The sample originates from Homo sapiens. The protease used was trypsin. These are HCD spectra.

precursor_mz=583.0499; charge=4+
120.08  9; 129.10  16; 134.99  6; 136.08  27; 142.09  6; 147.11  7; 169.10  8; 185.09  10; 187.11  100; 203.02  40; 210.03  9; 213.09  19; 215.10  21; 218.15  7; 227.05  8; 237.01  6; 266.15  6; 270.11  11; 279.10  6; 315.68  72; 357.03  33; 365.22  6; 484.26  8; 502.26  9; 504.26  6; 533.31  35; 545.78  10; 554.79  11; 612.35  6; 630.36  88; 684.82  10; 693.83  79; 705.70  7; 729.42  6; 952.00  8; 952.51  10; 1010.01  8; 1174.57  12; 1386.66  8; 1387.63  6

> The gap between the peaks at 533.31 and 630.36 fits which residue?
Between the peaks lies a gap of 97.05, matching proline (P), for which the residue mass is 97.05.

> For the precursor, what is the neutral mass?
2328.170 Da, found by subtracting 1.00728 from the m/z and multiplying the difference by 4.

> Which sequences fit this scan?
DVPDGPLLREETYDVPPAFAK, almost certain

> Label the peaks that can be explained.
187.11,a2
630.36,y6
315.68,y6^2
533.31,y5
136.08,Imm-Y
215.10,b2
213.09,internal PD
129.10,y1-18
554.79,y10^2
270.11,internal PDG
952.51,y17^2 13C
185.09,internal PD-28
545.78,y10-18^2
120.08,Imm-F
484.26,internal PPAFA
169.10,internal PA
952.00,y17^2
218.15,y2
705.70,y19^3
147.11,y1
504.26,y9^2
279.10,internal YD
266.15,internal PPA
729.42,y7
365.22,y3

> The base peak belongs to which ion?
At m/z 187.11: a2, corresponding to the first 2 residues (DV), charge 1+, minus CO.